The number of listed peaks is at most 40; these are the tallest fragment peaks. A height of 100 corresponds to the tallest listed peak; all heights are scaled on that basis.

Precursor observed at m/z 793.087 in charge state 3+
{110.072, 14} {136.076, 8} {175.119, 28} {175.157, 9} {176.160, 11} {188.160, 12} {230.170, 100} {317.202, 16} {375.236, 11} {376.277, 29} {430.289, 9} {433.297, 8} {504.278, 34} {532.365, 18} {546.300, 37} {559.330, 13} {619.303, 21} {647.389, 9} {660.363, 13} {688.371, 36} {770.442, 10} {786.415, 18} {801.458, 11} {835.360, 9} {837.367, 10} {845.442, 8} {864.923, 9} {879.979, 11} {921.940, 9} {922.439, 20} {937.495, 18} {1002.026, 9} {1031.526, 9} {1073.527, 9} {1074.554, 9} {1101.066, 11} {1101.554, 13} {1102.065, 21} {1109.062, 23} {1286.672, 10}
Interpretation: [+229.1629]-SIQ[+0.9840]EIQELDK[+229.1629]DDESLR
Confidence: 0.99
Not ruled out: none close
Modifications: a TMT 6/10/11-plex tag on the N-terminus, deamidation on Q3 and a TMT 6/10/11-plex tag on K10
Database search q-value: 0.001
Source protein: Rho GDP-dissociation inhibitor 1 (Arhgdia, Q99PT1)
Residues: 34-49
Peak assignments:
ion	m/z
y1+	175.119
y3+	375.236
y4+	504.278
y5+	619.303
y7++	546.300
y9++	660.363
y12++	845.442
b1+	317.202
b2+	430.289
b3+	559.330
b4+	688.371
b5+	801.458
b9+	1286.672
b11++	879.979
b12++	937.495
b13++	1002.026
b15++	1102.065
y7-NH3+	1074.554
tag ion	230.170

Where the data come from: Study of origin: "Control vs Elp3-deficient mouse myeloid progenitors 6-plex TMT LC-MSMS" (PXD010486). The material is from Mus musculus. Sample conditions: material: bone marrow myeloid progenitor cells (Lineage- Sca1- Kit+); genotypes mixed: control (Elp3 floxed) and Elp3-deficient (Elp3 floxed vav-iCre), 3 each. Peptides were produced with trypsin as the protease. The instrument in this experiment was Q Exactive.